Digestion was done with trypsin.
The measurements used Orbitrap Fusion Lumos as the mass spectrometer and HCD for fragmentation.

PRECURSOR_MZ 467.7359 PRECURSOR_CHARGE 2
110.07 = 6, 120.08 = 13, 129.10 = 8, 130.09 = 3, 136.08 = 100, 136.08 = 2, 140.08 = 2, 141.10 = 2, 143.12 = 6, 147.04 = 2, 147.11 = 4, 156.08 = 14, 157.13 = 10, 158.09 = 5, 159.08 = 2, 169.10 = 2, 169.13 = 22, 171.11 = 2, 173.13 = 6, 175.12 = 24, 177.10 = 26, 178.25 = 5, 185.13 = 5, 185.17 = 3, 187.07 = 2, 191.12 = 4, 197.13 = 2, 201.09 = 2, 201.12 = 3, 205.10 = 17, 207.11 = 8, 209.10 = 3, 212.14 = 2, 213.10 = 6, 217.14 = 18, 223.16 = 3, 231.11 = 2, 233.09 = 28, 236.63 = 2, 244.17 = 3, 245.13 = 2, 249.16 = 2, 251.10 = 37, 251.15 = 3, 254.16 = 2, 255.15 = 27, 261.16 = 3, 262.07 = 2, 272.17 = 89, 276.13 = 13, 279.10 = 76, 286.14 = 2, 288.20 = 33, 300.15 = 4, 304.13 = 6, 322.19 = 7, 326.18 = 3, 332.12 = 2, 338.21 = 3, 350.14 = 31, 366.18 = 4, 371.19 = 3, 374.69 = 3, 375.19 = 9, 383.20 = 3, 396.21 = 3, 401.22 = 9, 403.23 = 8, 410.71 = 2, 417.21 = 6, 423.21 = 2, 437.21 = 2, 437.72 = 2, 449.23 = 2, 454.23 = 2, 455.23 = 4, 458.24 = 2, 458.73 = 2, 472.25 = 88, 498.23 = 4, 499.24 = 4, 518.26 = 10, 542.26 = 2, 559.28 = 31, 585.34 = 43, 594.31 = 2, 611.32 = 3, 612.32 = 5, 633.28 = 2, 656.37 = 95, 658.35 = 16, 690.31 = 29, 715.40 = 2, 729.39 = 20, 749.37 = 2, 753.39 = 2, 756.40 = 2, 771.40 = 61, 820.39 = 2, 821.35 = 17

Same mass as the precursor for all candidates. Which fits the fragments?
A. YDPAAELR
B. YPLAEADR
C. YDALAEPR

Chosen: C (YDALAEPR).

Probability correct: 0.99
Ion assignments: 136.08 (imm. Y) | 157.13 (int(AL-CO)) | 158.09 (y1-NH3) | 159.08 (int(DA-CO)) | 175.12 (y1) | 185.13 (int(AL)) | 187.07 (int(DA)) | 201.09 (int(AE)) | 236.63 (y4++) | 251.10 (a2) | 255.15 (y2-NH3) | 272.17 (y2) | 279.10 (b2) | 300.15 (int(DAL)) | 332.12 (b3-H2O) | 350.14 (b3) | 371.19 (int(DALA)) | 383.20 (y3-H2O) | 401.22 (y3) | 455.23 (y4-NH3) | 458.73 (p-H2O++) | 472.25 (y4) | 585.34 (y5) | 656.37 (y6) | 753.39 (y7-H2O) | 771.40 (y7)